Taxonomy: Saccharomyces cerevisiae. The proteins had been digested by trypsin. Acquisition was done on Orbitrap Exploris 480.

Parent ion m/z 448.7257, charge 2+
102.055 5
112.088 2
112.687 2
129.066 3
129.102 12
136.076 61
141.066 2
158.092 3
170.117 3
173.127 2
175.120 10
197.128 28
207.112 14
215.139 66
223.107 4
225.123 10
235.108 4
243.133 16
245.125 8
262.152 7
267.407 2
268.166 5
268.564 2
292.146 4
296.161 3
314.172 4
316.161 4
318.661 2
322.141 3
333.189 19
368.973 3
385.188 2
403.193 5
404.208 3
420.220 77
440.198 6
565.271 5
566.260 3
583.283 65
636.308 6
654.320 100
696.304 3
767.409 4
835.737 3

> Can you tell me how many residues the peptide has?
The peptide has 8 residues.

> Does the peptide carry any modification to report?
No, none to report.

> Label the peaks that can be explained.
y1 +R 175.120, y2 +S 262.152, y3 +A 333.189, y4 +S 420.220, y5 +Y 583.283, y5(2+) 292.146, y6 +A 654.320, y7 +L 767.409, b2 +EL 243.133, b3 +A 314.172, y1-17 158.092, y2-17 245.125, y3-17 316.161, y4-17 403.193, y5-18 565.271, y5-17 566.260, y6-18 636.308, y6-18(2+) 318.661, b2-18 225.123, b3-18 296.161, a1 102.055, a2 215.139, AY-28 internal 207.112, AY internal 235.108, AYS internal 322.141, immonium R-17 112.088, immonium Y 136.076

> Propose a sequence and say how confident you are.
ELAYSASR, 99%

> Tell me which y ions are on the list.
y1, y2, y3, y4, y5, y6 and y7.

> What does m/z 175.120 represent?
mz=175.120; ion=y1; description=the last residue (R), charge 1+